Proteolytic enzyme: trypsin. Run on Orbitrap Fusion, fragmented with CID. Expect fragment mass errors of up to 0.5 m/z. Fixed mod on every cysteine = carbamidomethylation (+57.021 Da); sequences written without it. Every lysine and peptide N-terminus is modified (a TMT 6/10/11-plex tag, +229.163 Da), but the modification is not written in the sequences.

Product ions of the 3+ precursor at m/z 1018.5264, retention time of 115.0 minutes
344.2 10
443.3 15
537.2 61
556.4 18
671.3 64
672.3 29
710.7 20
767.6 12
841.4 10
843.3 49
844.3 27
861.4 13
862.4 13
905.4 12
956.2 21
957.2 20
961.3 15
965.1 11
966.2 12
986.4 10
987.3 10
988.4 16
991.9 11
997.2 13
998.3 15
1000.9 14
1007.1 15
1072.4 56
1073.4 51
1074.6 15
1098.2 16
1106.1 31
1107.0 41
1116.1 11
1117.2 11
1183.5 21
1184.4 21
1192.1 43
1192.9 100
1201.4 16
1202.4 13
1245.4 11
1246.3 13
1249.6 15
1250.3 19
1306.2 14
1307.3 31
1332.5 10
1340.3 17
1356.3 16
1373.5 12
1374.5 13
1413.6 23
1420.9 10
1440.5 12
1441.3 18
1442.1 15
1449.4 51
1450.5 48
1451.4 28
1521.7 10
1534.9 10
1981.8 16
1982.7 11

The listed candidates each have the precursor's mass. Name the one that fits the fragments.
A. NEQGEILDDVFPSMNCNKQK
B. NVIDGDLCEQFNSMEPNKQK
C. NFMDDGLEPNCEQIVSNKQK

The peptide is NVIDGDLCEQFNSMEPNKQK (B). Totals of matched b and y ions: 3 for A, 23 for B and 3 for C.

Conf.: very high, 99%
Labelled peaks: 344.2 b1, 443.3 b2, 537.2 y5^2+, 556.4 b3, 671.3 b4, 672.3 b4 isotope, 767.6 y9^2+, 841.4 y10^2+, 843.3 b6, 844.3 b6 isotope, 861.4 y3 or b13^2+, 905.4 y11^2+, 956.2 b7, 991.9 b15^2+, 1072.4 y5, 1106.1 y14^2+, 1192.1 y16^2+, 1201.4 y6, 1202.4 y6 isotope, 1245.4 b9, 1249.6 y17^2+, 1306.2 y18^2+, 1332.5 y7, 1373.5 b10, 1981.8 b15, 1982.7 b15 isotope